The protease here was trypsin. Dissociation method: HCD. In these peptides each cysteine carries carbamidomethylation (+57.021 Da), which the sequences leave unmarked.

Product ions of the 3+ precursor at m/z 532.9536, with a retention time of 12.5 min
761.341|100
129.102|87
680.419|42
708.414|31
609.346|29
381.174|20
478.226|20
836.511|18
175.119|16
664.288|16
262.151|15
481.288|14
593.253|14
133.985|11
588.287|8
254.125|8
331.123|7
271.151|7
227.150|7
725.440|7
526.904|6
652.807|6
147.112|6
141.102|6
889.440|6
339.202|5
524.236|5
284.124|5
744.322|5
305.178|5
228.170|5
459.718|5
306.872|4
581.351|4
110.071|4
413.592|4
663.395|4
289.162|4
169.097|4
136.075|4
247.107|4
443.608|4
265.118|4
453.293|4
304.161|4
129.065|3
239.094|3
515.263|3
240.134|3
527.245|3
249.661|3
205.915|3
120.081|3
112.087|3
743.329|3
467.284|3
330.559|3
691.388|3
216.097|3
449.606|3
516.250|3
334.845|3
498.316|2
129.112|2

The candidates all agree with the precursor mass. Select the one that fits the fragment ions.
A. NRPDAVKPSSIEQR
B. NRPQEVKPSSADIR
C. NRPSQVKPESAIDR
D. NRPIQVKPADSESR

Answer: D (NRPIQVKPADSESR).

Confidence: confident, 99%
Annotated peaks: R-NH3 immonium 112.087, internal PA-CO 141.102, internal PA 169.097, y1+ 175.119, internal VK 228.170, b2-NH3+ 254.125, y2+ 262.151, b2+ 271.151, internal PAD 284.124, b5++ 305.178, internal PIQ 339.202, y7++ 381.174, a4+ 453.293, b8++ 467.284, y4+ 478.226, b4+ 481.288, a5+ 581.351, y5+ 593.253, b5+ 609.346, y6+ 664.288, a6+ 680.419, b6-NH3+ 691.388, b6+ 708.414, y7-H2O+ 743.329, y7-NH3+ 744.322, y7+ 761.341, b7+ 836.511, y8+ 889.440